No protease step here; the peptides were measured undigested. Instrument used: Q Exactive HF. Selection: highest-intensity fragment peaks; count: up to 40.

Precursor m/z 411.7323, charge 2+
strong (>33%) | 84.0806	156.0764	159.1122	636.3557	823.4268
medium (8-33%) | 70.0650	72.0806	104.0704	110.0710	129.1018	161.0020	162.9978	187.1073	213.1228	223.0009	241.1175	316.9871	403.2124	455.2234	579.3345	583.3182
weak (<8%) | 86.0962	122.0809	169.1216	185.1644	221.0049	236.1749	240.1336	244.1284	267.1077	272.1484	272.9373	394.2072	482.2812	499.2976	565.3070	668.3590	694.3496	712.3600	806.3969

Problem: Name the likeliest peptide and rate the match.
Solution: SVGPARVH
Reliability: 0.95

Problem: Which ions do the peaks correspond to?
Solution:
ion	m/z
y1	156.08
y4	482.28
y5	579.33
y6	636.36
b2	187.11
b3	244.13
b5-H2O	394.21
a2	159.11
P immonium	70.07
V immonium	72.08
H immonium	110.07

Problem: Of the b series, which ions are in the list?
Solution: b2 and b3.

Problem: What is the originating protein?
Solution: GH3 domain-containing protein (GHDC, Q8N2G8, Homo sapiens), residues 478 to 485.